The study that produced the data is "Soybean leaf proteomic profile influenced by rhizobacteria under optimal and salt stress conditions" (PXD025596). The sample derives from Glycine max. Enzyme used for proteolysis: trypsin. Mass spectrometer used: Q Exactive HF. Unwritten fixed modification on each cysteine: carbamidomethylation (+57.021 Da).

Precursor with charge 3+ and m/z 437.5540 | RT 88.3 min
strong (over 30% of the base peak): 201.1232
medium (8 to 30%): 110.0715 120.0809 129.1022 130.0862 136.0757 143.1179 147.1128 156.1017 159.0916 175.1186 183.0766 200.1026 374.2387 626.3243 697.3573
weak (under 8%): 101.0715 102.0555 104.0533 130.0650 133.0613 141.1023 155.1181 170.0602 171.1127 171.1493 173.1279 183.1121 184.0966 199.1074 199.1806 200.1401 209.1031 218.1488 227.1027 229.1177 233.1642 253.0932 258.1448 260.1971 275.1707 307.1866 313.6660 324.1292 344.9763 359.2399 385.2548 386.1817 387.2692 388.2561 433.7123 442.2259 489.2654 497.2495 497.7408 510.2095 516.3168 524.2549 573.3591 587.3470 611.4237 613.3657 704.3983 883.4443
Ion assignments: 147.1128 [y(1)] | 218.1488 [y(2)] | 275.1707 [y(3)] | 374.2387 [y(4)] | 489.2654 [y(5)] | 626.3243 [y(6)] | 313.6660 [y(6)^2] | 697.3573 [y(7)] | 883.4443 [y(8)] | 442.2259 [y(8)^2] | 229.1177 [b(2)] | 129.1022 [y(1)-18] | 130.0862 [y(1)-17] | 200.1401 [y(2)-18] | 258.1448 [y(3)-17] | 433.7123 [y(8)-17^2] | 497.2495 [y(9)-18^2] | 497.7408 [y(9)-17^2] | 201.1232 [a(2)] | 200.1026 [internal AQ] | 209.1031 [internal AH] | 253.0932 [internal HD] | 324.1292 [internal AHD] | 386.1817 [internal AQW] | 510.2095 [internal WAHD] | 101.0715 [immonium Q] | 110.0715 [immonium H] | 159.0916 [immonium W]
Candidate peptides:
* DIAQWAHDVGAK (0.99)
Modified residues: none
Formula: C58H87N17O18
Calculated mass: 1309.6415 Da
Error: -1.0 ppm
Explained intensity: 63%
Neutral mass: 1309.640 Da